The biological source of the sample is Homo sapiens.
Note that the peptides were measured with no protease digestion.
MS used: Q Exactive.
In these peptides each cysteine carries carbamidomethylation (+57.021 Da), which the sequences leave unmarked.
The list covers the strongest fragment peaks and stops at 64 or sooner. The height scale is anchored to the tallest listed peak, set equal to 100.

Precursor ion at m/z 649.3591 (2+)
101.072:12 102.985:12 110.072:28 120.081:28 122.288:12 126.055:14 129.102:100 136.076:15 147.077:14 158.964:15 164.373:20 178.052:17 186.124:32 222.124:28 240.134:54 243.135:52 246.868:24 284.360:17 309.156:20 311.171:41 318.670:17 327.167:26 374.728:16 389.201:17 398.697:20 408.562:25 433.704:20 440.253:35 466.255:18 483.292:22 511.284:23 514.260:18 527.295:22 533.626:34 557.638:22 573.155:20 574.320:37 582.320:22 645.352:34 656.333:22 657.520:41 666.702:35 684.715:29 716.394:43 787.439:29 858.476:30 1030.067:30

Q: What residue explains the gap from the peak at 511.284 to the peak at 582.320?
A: The spacing comes out at 71.036. That corresponds to alanine (A), residue mass 71.037.

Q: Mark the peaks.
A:
m/z 389.201: y3 +QEL
m/z 574.320: y5 +GK
m/z 645.352: y6 +A
m/z 716.394: y7 +A
m/z 787.439: y8 +A
m/z 858.476: y9 +A
m/z 240.134: b2 +[Gln->pyro-Glu]-QK
m/z 327.167: b3 +S
m/z 440.253: b4 +L
m/z 511.284: b5 +A
m/z 582.320: b6 +A
m/z 243.135: y2-18
m/z 222.124: b2-18
m/z 309.156: b3-18
m/z 318.670: b7-17^2+
m/z 483.292: a5
m/z 101.072: Q immonium

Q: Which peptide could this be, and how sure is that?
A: [Gln->pyro-Glu]-QKSLAAAAGKQEL (prob. 0.99)

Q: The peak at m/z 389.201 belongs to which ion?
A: You are looking at y3 at m/z 389.201, which corresponds to the last 3 residues (QEL), charge 1+.

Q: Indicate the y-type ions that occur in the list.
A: y3, y5, y6, y7, y8 and y9.

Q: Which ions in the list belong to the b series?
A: b2, b3, b4, b5 and b6.

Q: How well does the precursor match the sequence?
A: m/z calculated: 649.3592. Resulting error: -0.1 ppm.